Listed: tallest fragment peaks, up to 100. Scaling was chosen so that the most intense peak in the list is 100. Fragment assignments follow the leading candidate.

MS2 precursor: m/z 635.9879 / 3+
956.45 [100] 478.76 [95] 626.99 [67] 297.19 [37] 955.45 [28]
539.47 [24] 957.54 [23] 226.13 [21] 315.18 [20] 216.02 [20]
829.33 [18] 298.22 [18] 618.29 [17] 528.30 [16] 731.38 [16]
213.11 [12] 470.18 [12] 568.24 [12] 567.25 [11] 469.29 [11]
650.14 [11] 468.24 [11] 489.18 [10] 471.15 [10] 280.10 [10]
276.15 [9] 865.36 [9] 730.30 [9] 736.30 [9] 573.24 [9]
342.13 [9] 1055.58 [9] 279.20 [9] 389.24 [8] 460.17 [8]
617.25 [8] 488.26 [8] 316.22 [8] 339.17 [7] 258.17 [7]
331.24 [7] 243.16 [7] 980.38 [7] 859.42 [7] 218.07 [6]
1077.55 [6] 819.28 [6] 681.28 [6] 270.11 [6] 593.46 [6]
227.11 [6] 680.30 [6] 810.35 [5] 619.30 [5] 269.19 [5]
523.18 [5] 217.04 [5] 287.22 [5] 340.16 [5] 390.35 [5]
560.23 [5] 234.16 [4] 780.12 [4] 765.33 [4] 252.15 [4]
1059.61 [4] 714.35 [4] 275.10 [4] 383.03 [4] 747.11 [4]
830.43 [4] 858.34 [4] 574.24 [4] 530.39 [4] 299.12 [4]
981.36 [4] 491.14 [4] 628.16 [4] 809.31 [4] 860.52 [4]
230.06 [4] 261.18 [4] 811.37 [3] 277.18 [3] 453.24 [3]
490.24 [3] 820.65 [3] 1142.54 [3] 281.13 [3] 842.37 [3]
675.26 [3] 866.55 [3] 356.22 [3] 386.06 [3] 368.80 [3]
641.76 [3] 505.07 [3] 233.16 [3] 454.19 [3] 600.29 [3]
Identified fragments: 218.07: y2, 331.24: y3, 356.22: b3, 460.17: y4, 528.30: b5, 539.47: y9++, 573.24: y5, 574.24: y5 M+1, 626.99: b6, 628.16: b6 M+1, 714.35: b7, 736.30: y6, 829.33: b8, 830.43: b8 M+1, 865.36: y7, 866.55: y7 M+1, 980.38: y8, 981.36: y8 M+1, 1077.55: y9
ID: KLNDGVSDPDEYLEIAK (almost certain)
Mods: none | Chemical formula: C83H132N20O31 | Matched intensity: 21% | Bonds covered: 12 of 16

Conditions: This sample is of Bacillus subtilis subsp. subtilis NCIB 3610 = ATCC 6051 = DSM 10 origin. Peptides were produced with trypsin as the protease. The data were collected using HCD fragmentation. The fragment scans are low resolution (about ±0.5 m/z).